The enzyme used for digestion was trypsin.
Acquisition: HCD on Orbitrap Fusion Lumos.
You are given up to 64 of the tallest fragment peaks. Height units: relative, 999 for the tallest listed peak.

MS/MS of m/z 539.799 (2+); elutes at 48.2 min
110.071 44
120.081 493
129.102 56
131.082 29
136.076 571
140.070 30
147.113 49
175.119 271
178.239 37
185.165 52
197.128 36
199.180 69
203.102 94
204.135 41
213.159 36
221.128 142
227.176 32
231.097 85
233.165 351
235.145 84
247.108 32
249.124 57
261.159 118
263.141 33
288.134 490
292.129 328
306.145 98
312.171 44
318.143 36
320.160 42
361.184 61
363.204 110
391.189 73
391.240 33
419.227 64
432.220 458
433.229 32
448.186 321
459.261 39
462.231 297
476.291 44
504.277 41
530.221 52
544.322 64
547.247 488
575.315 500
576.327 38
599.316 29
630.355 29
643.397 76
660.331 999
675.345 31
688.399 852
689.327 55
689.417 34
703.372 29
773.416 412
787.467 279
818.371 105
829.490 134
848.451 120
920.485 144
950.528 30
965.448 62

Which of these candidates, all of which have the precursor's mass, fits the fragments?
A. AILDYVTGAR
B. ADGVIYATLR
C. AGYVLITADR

Option C.

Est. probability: 0.99
Peak identities: 688.399 is y6, 136.076 is imm Y, 575.315 is y5, 292.129 is b3, 462.231 is y4, 787.467 is y7, 175.119 is y1, 361.184 is y3, 320.160 is int(GYV), 504.277 is b5, 950.528 is y8